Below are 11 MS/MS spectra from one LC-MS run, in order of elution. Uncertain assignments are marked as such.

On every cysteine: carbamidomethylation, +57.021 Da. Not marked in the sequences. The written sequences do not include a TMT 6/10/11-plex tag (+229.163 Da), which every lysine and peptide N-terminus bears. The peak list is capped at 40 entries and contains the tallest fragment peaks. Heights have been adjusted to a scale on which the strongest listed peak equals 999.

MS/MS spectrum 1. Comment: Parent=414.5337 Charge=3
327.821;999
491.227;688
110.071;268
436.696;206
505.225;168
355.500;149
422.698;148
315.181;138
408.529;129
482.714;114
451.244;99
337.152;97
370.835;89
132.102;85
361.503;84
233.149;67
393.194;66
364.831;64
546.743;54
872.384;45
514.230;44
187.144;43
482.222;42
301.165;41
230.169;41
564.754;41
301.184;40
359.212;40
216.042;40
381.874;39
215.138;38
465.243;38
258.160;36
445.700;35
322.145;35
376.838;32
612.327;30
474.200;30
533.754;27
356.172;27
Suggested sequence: ERNY(+79.97)HTL, probability 99%
Monoisotopic mass: 1240.5804 Da; Source protein: Sialomucin core protein 24 (CD164, Q04900)
Marked peaks:
132.102 → y1+ +L
233.149 → y2+ +T
359.212 → b1+ +E
258.160 → b2++ +R
315.181 → b3++ +N
872.384 → b4+ +Y(+79.97)
436.696 → b4++
505.225 → b5++ +H
215.138 → y2-H2O+
612.327 → b3-NH3+
546.743 → b6-H2O++
381.874 → prec-H3PO4+++
408.529 → prec-H2O+++
110.071 → immonium H
216.042 → immonium Y(ph)
230.169 → tag ion

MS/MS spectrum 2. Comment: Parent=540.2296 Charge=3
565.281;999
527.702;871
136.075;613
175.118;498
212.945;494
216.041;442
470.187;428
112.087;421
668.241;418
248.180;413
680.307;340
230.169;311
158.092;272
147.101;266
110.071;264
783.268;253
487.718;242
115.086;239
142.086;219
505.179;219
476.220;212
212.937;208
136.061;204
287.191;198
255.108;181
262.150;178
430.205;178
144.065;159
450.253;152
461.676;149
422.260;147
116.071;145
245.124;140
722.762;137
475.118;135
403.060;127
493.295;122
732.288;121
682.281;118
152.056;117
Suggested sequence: GYDDRDYY(+79.97)SR, probability 90%; alternatively GYDDRDY(+79.97)YSR, probability 5%
Monoisotopic mass: 1617.6664 Da; Source protein: Transformer-2 protein homolog beta (TRA2B, P62995)
Marked peaks, taking the likeliest candidate:
175.118 → y1+ +R
262.150 → y2+ +S
505.179 → y3+ +Y(+79.97)
668.241 → y4+ +Y
783.268 → y5+ +D
470.187 → y6++ +R
527.702 → y7++ +D
287.191 → b1+ +G
450.253 → b2+ +Y
565.281 → b3+ +D
680.307 → b4+ +D
476.220 → b6++ +RD
158.092 → y1-NH3+
245.124 → y2-NH3+
461.676 → y6-NH3++
422.260 → a2+
112.087 → immonium R-NH3
136.075 → immonium Y
216.041 → immonium Y(ph)
230.169 → tag ion

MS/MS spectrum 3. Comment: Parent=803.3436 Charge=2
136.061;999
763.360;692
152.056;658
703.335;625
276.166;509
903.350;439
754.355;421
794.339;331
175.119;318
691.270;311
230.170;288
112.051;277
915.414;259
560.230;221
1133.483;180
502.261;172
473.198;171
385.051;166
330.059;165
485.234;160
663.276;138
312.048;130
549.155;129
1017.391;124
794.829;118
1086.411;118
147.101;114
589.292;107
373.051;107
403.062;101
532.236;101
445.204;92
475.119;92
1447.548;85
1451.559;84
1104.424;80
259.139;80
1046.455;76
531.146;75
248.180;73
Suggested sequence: Y(+79.97)SMPDNSPETR, probability 99%
Monoisotopic mass: 1604.6745 Da; Source protein: Tensin-1 (TNS1, Q9HBL0)
Marked peaks:
175.119 → y1+ +R
276.166 → y2+ +T
502.261 → y4+ +PE
589.292 → y5+ +S
703.335 → y6+ +N
915.414 → y8+ +PD
1046.455 → y9+ +M
1133.483 → y10+ +S
473.198 → b1+ +Y(+79.97)
560.230 → b2+ +S
691.270 → b3+ +M
903.350 → b5+ +PD
1017.391 → b6+ +N
1104.424 → b7+ +S
259.139 → y2-NH3+
485.234 → y4-NH3+
1086.411 → b7-H2O+
445.204 → a1+
532.236 → a2+
663.276 → a3+
754.355 → prec-H3PO4++
794.339 → prec-H2O++
794.829 → prec-NH3++
230.170 → tag ion

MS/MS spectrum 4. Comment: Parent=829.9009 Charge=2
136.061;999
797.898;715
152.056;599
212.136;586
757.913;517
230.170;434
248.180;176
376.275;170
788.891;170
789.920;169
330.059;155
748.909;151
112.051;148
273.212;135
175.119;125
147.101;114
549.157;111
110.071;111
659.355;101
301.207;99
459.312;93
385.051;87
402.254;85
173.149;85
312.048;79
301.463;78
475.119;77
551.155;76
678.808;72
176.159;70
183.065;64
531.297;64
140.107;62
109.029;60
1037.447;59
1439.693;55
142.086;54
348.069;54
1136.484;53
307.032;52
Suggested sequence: ATEQY(+79.97)YAM(+15.99)K, probability 50%; alternatively ATEQYY(+79.97)AM(+15.99)K, probability 35%
Source protein: cAMP-dependent protein kinase catalytic subunit beta (PRKACB, P22694)
Marked peaks, taking the likeliest candidate:
376.275 → y1+ +K
301.207 → b1+ +A
402.254 → b2+ +T
531.297 → b3+ +E
659.355 → b4+ +Q
1136.484 → b7+ +Y(+79.97)YA
459.312 → y2-CH4SO+
273.212 → a1+
797.898 → prec-CH4SO++
230.170 → tag ion

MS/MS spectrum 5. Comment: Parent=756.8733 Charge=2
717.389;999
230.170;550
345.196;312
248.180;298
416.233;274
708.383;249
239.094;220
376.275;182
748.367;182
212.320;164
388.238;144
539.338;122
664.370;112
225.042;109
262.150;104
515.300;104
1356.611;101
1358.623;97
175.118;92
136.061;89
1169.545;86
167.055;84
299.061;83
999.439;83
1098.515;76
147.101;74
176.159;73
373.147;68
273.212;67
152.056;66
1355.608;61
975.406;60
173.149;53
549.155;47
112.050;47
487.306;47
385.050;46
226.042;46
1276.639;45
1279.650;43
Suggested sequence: DAVY(+79.97)SEYK, probability 85%; alternatively DAVYS(+79.97)EYK, probability 15%
Monoisotopic mass: 1511.7315 Da; Source protein: Disks large homolog 5 (DLG5, Q8TDM6)
Marked peaks, taking the likeliest candidate:
376.275 → y1+ +K
539.338 → y2+ +Y
345.196 → b1+ +D
416.233 → b2+ +A
515.300 → b3+ +V
388.238 → a2+
487.306 → a3+
230.170 → tag ion

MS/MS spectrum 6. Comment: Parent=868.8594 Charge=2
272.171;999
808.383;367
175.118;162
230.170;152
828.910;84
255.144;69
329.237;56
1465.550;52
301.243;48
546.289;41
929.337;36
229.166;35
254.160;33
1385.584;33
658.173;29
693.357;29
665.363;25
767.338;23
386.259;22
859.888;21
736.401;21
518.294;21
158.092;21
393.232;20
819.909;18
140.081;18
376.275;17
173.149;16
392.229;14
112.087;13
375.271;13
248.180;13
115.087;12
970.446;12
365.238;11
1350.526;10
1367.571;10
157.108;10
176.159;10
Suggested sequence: VGCFDPY(+79.97)SDDPR, probability 65%; alternatively VGCFDPYS(+79.97)DDPR, probability 30%
Source protein: Lethal(2) giant larvae protein homolog 1 (LLGL1, Q15334)
Marked peaks, taking the likeliest candidate:
175.118 → y1+ +R
272.171 → y2+ +P
929.337 → y7+
329.237 → b1+ +V
386.259 → b2+ +G
546.289 → b3+ +C
693.357 → b4+ +F
808.383 → b5+ +D
1350.526 → b9+
1465.550 → b10+ +D
157.108 → y1-H2O+
158.092 → y1-NH3+
254.160 → y2-H2O+
255.144 → y2-NH3+
301.243 → a1+
518.294 → a3+
665.363 → a4+
658.173 → internal PY(+79.97)SDD
112.087 → immonium R-NH3
230.170 → tag ion

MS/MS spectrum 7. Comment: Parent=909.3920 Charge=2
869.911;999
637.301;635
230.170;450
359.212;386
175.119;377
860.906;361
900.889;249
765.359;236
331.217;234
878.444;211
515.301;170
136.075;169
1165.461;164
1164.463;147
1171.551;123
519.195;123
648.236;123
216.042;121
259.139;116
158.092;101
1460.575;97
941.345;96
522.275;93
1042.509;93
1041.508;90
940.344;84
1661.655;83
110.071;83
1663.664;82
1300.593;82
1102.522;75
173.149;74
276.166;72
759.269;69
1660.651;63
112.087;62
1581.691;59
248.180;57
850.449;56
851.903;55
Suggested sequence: EYDQLYEEY(+79.97)TR, probability 99%
Monoisotopic mass: 1816.7760 Da; Source protein: Phosphatidylinositol 3-kinase regulatory subunit beta (PIK3R2, O00459)
Marked peaks:
175.119 → y1+ +R
276.166 → y2+ +T
519.195 → y3+ +Y(+79.97)
648.236 → y4+ +E
940.344 → y6+ +YE
359.212 → b1+ +E
522.275 → b2+ +Y
637.301 → b3+ +D
765.359 → b4+ +Q
878.444 → b5+ +L
1041.508 → b6+ +Y
158.092 → y1-NH3+
259.139 → y2-NH3+
759.269 → y5-H2O+
1164.463 → y8-NH3+
331.217 → a1+
850.449 → a5+
112.087 → immonium R-NH3
136.075 → immonium Y
216.042 → immonium Y(ph)
230.170 → tag ion
941.345 → y6+ 13C
1042.509 → b6+ 13C
1165.461 → y8-NH3+ 13C

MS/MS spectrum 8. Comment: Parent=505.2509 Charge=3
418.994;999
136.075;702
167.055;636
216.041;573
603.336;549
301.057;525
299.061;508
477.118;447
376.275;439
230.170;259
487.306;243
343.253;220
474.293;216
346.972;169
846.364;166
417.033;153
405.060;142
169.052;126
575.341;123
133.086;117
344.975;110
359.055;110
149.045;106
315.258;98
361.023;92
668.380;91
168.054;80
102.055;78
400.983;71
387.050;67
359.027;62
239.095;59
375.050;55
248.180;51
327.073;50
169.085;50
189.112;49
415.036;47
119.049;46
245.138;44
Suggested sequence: IMEY(+79.97)YEK, probability 98%
Monoisotopic mass: 1512.7341 Da
Marked peaks:
376.275 → y1+ +K
668.380 → y3+ +YE
343.253 → b1+ +I
474.293 → b2+ +M
603.336 → b3+ +E
846.364 → b4+ +Y(+79.97)
487.306 → y2-H2O+
315.258 → a1+
575.341 → a3+
102.055 → immonium E
136.075 → immonium Y
216.041 → immonium Y(ph)
230.170 → tag ion

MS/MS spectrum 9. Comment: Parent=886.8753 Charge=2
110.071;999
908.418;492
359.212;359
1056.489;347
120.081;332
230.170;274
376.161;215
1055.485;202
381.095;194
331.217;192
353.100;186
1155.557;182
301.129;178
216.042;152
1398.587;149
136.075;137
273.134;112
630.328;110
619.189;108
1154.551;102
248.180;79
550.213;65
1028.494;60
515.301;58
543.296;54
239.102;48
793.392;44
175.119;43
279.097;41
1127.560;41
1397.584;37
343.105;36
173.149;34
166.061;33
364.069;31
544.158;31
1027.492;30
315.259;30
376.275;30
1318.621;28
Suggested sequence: EPSSYDFVY(+79.97)HYG, probability 99%
Monoisotopic mass: 1771.7334 Da; Source protein: Engulfment and cell motility protein 2 (ELMO2, Q96JJ3)
Marked peaks:
239.102 → y2+ +YG
376.161 → y3+ +H
619.189 → y4+ +Y(+79.97)
359.212 → b1+ +E
543.296 → b3+ +PS
630.328 → b4+ +S
793.392 → b5+ +Y
908.418 → b6+ +D
1055.485 → b7+ +F
1154.551 → b8+ +V
1397.584 → b9+ +Y(+79.97)
331.217 → a1+
515.301 → a3+
1027.492 → a7+
273.134 → internal HY-CO
279.097 → internal YD
301.129 → internal HY
343.105 → internal VY(+79.97)
353.100 → internal Y(+79.97)H-CO
381.095 → internal Y(+79.97)H
544.158 → internal Y(+79.97)HY
550.213 → internal PSSYD
110.071 → immonium H
120.081 → immonium F
136.075 → immonium Y
216.042 → immonium Y(ph)
230.170 → tag ion

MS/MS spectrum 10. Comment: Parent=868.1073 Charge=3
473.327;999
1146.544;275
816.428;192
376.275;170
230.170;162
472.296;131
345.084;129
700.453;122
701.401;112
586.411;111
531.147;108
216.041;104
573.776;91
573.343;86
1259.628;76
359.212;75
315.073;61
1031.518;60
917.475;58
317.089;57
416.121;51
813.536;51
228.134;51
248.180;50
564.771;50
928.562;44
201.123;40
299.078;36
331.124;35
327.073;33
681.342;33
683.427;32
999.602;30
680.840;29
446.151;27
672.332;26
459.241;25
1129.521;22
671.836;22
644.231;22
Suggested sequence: EITQDTNDITY(+79.97)ADLNLPK, probability 90%; alternatively EITQDTNDIT(+79.97)YADLNLPK, probability 5%
Monoisotopic mass: 2601.2981 Da; Source protein: Tyrosine-protein phosphatase non-receptor type substrate 1 (SIRPA, P78324)
Marked peaks, taking the likeliest candidate:
376.275 → y1+ +K
473.327 → y2+ +P
586.411 → y3+ +L
700.453 → y4+ +N
813.536 → y5+ +L
928.562 → y6+ +D
999.602 → y7+ +A
359.212 → b1+ +E
472.296 → b2+ +I
573.343 → b3+ +T
701.401 → b4+ +Q
816.428 → b5+ +D
917.475 → b6+ +T
1031.518 → b7+ +N
1146.544 → b8+ +D
1259.628 → b9+ +I
683.427 → y4-NH3+
1129.521 → b8-NH3+
228.134 → internal LN
315.073 → internal Y(+79.97)A
317.089 → internal TY(+79.97)-CO
327.073 → internal TY(+79.97)-H2O
331.124 → internal DTN
345.084 → internal TY(+79.97)
416.121 → internal TY(+79.97)A
446.151 → internal DTND
531.147 → internal TY(+79.97)AD
216.041 → immonium Y(ph)
230.170 → tag ion

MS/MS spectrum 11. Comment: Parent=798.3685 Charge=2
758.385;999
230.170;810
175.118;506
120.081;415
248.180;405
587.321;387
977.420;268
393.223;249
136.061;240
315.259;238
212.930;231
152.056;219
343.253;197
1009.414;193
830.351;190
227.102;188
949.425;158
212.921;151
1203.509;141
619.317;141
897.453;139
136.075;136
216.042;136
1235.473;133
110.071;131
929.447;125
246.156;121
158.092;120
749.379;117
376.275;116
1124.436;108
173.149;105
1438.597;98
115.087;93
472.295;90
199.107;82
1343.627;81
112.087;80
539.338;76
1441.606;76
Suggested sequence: IEDY(+79.97)FPEFAR, probability 99%
Monoisotopic mass: 1594.7272 Da; Source protein: Guanine nucleotide-binding protein G(s) subunit alpha isoforms short (GNAS, P63092)
Marked peaks:
175.118 → y1+ +R
246.156 → y2+ +A
393.223 → y3+ +F
619.317 → y5+ +PE
1009.414 → y7+ +Y(+79.97)F
1124.436 → y8+ +D
343.253 → b1+ +I
472.295 → b2+ +E
587.321 → b3+ +D
830.351 → b4+ +Y(+79.97)
977.420 → b5+ +F
1203.509 → b7+ +PE
158.092 → y1-NH3+
1235.473 → y9-H2O+
315.259 → a1+
949.425 → a5+
749.379 → prec-H3PO4++
199.107 → internal PE-CO
227.102 → internal PE
112.087 → immonium R-NH3
120.081 → immonium F
136.075 → immonium Y
216.042 → immonium Y(ph)
230.170 → tag ion

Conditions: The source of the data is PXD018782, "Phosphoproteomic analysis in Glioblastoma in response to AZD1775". Sample origin: Homo sapiens. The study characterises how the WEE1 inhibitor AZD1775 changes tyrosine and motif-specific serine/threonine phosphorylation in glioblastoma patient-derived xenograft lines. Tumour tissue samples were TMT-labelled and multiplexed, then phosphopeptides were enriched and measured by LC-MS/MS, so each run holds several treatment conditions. Experimental condition: strain: patient-derived xenograft line GBM12; material: glioblastoma xenograft tumour tissue; health: glioblastoma; method: TMT10plex labelling. The proteins had been digested by trypsin. Fragment ions were generated by HCD.